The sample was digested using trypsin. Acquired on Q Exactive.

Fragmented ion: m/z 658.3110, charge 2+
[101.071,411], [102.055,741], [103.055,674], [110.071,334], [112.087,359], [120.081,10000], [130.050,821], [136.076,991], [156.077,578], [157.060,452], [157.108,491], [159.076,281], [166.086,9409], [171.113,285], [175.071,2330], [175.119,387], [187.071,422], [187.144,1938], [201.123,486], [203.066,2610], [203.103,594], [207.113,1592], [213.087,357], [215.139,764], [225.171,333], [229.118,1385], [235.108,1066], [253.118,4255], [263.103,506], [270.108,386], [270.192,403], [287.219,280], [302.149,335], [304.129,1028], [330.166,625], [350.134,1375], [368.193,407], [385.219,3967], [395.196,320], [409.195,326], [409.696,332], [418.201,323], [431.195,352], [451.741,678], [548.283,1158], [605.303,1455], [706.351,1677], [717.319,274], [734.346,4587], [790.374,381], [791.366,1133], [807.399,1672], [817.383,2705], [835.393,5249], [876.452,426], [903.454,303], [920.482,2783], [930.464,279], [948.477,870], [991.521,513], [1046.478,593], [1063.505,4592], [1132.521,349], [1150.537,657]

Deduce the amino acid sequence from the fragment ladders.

Precursor m/z = 658.3110, charge = 2+, neutral mass = 1314.607 Da.

b ions read from the N-terminal end; the starting point is a proton (1.007):
b2 270.192: +269.185 = a gap, perhaps L/I + R
b3 385.219: +115.027 = D
b4 548.283: +163.064 = Y
b5 605.303: +57.020 = G
b6 734.346: +129.043 = E
b7 835.393: +101.047 = T
b8 948.477: +113.084 = L/I
b9 1063.505: +115.028 = D
b10 1150.537: +87.032 = S
From the end of the b ladder to the whole peptide (MH+, less water): 147.07 = F

Result: [269.185 Da]DYGETLDSF, incomplete where a mass is shown. Read L as L or I.

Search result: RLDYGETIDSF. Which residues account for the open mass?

269.185 = RL (calculated 269.185)
The peptide's calculated mass is 1314.609 Da.

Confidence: 99%
Ion assignments:
* 102.055 = immonium E
* 112.087 = immonium R-NH3
* 120.081 = immonium F
* 136.076 = immonium Y
* 159.076 = GE-CO internal
* 166.086 = y1
* 175.071 = DS-CO internal
* 187.071 = GE internal
* 187.144 = TI-CO internal
* 201.123 = LD-CO internal
* 203.066 = DS internal
* 215.139 = TI internal
* 229.118 = LD internal
* 235.108 = y2-H2O
* 253.118 = y2
* 270.192 = b2
* 330.166 = TID internal
* 350.134 = y3-H2O
* 368.193 = b3-NH3
* 385.219 = b3
* 409.195 = b7-H2O++
* 409.696 = b7-H2O++ 13C
* 418.201 = b7++
* 548.283 = b4
* 605.303 = b5
* 706.351 = a6
* 717.319 = b6-NH3
* 734.346 = b6
* 807.399 = a7
* 817.383 = b7-H2O
* 835.393 = b7
* 920.482 = a8
* 930.464 = b8-H2O
* 948.477 = b8
* 1046.478 = b9-NH3
* 1063.505 = b9
* 1132.521 = b10-H2O
* 1150.537 = b10